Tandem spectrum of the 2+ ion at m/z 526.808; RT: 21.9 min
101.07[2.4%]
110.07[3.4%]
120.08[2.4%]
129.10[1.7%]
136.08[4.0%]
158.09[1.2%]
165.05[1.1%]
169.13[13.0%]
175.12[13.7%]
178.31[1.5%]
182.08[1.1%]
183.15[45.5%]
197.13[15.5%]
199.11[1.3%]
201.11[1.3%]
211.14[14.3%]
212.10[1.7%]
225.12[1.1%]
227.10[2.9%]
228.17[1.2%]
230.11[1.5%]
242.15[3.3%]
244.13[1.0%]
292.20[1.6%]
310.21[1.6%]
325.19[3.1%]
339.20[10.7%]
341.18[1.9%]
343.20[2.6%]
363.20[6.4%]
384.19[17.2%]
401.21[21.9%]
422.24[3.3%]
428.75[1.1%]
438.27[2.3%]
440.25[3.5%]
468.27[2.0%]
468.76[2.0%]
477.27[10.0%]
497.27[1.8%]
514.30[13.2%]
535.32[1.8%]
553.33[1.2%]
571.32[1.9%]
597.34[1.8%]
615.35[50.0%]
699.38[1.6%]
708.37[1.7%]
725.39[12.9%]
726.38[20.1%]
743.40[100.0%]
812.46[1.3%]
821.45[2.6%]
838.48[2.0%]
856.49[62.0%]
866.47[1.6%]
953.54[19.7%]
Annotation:
- Q immonium, 101.07
- y1-17, 158.09
- a2, 169.13
- y1, 175.12
- internal PI-28, 183.15
- b2, 197.13
- internal PE-28, 199.11
- internal PI, 211.14
- internal QT-18, 212.10
- internal PE, 227.10
- internal QT, 230.11
- internal IQ, 242.15
- b3-18, 292.20
- b3, 310.21
- internal IQT-18, 325.19
- internal PIQ, 339.20
- internal IQT, 343.20
- y6-18(2+), 363.20
- y3-17, 384.19
- y3, 401.21
- y7(2+), 428.75
- b4, 438.27
- internal PIQT, 440.25
- y8-18(2+), 468.27
- y8-17(2+), 468.76
- y8(2+), 477.27
- y4-17, 497.27
- y4, 514.30
- internal PIQTL, 553.33
- y5-18, 597.34
- y5, 615.35
- y6-18, 725.39
- y6-17, 726.38
- y6, 743.40
- y7-18, 838.48
- y7, 856.49
- y8, 953.54
Proposed peptide: VPIQTLPER (prob. 99%)
Modified residues: none | Chemical formula: C47H81N13O14 | Bonds covered: 7 of 8 | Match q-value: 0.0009 | Order not shown by the fragments: P7-E8

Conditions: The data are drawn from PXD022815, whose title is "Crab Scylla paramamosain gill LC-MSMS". The sample comes from Scylla paramamosain. Digestion was done with trypsin. Acquisition details: instrument Orbitrap Fusion Lumos, fragmentation HCD.